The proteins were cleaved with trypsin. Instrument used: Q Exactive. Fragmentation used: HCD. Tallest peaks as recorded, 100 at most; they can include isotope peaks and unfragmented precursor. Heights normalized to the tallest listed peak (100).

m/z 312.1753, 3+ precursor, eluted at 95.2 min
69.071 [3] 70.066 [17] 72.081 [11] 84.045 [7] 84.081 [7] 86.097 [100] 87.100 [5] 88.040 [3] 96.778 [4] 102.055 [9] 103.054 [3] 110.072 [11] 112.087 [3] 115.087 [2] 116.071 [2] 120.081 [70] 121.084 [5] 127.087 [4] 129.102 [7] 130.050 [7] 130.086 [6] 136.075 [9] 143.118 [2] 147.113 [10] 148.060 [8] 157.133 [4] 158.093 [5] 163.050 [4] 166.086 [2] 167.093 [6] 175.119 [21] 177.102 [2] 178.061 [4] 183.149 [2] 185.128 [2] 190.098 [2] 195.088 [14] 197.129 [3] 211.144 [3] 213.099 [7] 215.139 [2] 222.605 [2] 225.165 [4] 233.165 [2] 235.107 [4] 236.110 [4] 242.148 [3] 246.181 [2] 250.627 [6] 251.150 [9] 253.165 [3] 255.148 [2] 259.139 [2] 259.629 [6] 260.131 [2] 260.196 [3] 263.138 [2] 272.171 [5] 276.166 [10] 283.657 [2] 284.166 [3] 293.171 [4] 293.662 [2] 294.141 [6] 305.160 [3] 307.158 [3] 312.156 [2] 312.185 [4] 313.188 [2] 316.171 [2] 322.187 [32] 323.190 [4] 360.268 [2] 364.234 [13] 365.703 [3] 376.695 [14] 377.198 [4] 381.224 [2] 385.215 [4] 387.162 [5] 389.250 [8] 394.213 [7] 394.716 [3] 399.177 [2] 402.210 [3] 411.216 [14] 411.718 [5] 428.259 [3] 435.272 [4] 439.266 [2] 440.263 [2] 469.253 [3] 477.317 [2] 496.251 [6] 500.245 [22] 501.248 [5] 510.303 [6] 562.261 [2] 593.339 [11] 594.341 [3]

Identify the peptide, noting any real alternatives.
1) IRDDLFR (confidence 99%)

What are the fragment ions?
86.10 L/I immonium | 120.08 F immonium | 322.19 y2 | 500.25 b4 | 175.12 y1 | 411.22 y6^2 | 250.63 b4^2 | 387.16 int RDD | 411.72 y6^2 M+1 | 87.10 L/I immonium M+1 | 501.25 b4 M+1 | 121.08 F immonium M+1 | 158.09 y1-17 | 435.27 y3 | 323.19 y2 M+1 | 385.22 b3 | 127.09 b2-17^2 | 112.09 R-17 immonium | 305.16 y2-17 | 402.21 y6-18^2 | 253.17 b2-17 | 88.04 D immonium